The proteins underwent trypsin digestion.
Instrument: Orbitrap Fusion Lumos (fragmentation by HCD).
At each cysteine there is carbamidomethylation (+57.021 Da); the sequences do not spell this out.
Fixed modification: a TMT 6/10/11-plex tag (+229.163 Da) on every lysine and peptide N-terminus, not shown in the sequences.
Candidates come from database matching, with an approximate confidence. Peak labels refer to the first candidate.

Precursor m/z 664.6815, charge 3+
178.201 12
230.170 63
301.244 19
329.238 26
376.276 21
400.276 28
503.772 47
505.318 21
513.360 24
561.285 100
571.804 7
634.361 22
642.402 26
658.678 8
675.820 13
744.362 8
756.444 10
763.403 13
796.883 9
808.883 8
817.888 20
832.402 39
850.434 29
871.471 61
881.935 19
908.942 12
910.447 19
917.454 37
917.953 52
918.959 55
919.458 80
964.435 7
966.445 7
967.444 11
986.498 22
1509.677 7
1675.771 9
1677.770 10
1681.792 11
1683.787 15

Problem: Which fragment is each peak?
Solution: 230.17 (tag ion), 301.24 (a1+), 329.24 (b1+), 376.28 (y1+), 400.28 (b2+), 503.77 (y6++), 505.32 (y2+), 513.36 (b3+), 561.29 (y7++), 571.80 (b8++), 634.36 (y3+), 642.40 (b4+), 658.68 (p-H2O+++), 675.82 (y9++), 744.36 (b11++), 756.44 (b5+), 763.40 (y4+), 796.88 (y11++), 808.88 (b12++), 832.40 (y12++), 850.43 (y5+), 871.47 (b6+), 986.50 (b7+)

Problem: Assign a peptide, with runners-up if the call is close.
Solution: VALENDDRSEEEK, near certain, 99%

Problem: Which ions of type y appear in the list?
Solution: y1, y2, y3, y4, y5, y6, y7, y9, y11 and y12.